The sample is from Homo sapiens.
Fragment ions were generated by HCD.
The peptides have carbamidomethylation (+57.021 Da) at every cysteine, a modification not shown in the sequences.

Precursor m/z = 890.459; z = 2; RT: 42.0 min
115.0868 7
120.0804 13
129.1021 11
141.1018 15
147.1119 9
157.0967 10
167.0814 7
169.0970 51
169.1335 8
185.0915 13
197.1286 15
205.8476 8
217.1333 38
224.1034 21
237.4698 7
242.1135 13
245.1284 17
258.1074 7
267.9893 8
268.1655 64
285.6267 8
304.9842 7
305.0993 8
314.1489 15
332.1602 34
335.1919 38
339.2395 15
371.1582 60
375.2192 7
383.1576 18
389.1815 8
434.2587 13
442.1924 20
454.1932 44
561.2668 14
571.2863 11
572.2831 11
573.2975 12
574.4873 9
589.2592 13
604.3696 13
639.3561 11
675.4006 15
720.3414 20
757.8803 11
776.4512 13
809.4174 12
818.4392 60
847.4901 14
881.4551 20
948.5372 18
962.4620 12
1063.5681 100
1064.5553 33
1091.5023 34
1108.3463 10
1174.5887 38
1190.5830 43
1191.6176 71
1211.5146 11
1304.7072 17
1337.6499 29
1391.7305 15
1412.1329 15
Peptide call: GSPFSLQN[Deamidated]TATAGIVSTK (0.99)
PTMs: deamidation on N8
Calculated mass: 1778.9050 Da
Intensity explained: 44%
Taxon: Homo sapiens
Measured neutral mass: 1778.903 Da
Stretches of unproven order: G1-S2, G13-I14, S16-T17
Peak assignments:
1063.5681 y11
1191.6176 y12
818.4392 y16++
1174.5887 y12-NH3
335.1919 y3
332.1602 internal-SPF
224.1034 b3-H2O
881.4551 precursor-H2O++
948.5372 y10
1304.7072 y13
675.4006 y7
314.1489 internal-SPF-H2O
1391.7305 y14
847.4901 y9
434.2587 y4
242.1135 b3
776.4512 y8
120.0804 imm. F
604.3696 y6
809.4174 y16-H2O++
129.1021 y1-H2O
571.2863 b6-H2O
147.1119 y1
389.1815 b4